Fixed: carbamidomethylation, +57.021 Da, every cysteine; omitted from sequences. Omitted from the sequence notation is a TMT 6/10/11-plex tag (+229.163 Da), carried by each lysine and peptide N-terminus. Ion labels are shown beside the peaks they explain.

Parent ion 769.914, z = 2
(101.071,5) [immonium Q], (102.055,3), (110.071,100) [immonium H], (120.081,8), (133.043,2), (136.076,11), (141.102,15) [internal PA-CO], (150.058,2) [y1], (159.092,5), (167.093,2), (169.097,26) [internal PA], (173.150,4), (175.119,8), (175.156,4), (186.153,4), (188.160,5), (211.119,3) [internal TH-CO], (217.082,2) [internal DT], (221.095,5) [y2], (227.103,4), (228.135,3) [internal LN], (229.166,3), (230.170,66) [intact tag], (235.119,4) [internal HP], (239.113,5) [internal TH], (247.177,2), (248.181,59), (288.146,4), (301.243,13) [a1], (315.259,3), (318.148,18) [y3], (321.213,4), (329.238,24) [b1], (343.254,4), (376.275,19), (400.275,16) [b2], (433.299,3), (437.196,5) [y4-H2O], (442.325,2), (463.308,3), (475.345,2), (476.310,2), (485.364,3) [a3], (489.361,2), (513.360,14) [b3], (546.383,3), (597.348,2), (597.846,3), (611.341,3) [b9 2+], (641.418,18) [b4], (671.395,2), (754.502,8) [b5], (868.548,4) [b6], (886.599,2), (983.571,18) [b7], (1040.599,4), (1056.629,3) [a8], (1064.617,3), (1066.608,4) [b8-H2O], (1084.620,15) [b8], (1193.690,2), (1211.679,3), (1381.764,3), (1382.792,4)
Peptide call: VAIQLNDTHPAM
Estimated probability: 0.99
Close rivals: nothing close
Elemental formula: C64[13C]4H112N17[15N]O20S
Cleavages seen: 11 of 11

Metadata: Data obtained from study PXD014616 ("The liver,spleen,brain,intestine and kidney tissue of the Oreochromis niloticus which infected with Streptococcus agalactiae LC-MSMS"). The sample derives from Oreochromis niloticus niloticus. Experimental condition: fraction: 10. The proteins had been digested by trypsin. Spectra were recorded on Q Exactive using HCD fragmentation.